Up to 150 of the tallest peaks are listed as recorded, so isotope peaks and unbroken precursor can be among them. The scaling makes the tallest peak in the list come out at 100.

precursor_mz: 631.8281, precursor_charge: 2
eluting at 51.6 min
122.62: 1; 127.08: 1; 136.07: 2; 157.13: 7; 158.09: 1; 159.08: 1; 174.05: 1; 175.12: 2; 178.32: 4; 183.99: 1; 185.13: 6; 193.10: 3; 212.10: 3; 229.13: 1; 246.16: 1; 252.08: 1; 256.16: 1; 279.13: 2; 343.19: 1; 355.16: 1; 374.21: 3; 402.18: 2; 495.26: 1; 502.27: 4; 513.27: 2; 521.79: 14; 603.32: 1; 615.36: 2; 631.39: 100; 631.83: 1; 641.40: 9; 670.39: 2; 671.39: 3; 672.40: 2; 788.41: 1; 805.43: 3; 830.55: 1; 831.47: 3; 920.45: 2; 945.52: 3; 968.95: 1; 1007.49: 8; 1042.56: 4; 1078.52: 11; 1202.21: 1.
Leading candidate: ALASDW[+3.9949]LQQAR
Probability: 0.90
Modifications: oxidation to kynurenine on W6
Calculated monoisotopic mass: 1261.6415 Da
Precursor mass error: +0.1 ppm
Bonds covered: 9 of 10
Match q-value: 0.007
Peaks accounted for: 175.12 (y1) | 246.16 (y2) | 374.21 (y3) | 502.27 (y4) | 615.36 (y5) | 805.43 (y6) | 920.45 (y7) | 1007.49 (y8) | 1078.52 (y9) | 185.13 (b2) | 256.16 (b3) | 343.19 (b4) | 158.09 (y1-NH3) | 229.13 (y2-NH3) | 788.41 (y6-NH3) | 157.13 (a2) | 159.08 (AS internal)

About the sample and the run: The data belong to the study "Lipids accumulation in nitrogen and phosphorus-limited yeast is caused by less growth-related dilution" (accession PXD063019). Organisms in this study: Yarrowia lipolytica and Rhodotorula toruloides. Sample conditions: strain: IFO0880; material: cells; method: label-free data-dependent acquisition, Orbitrap Fusion Lumos. enzyme=trypsin. How were the ions fragmented? By HCD.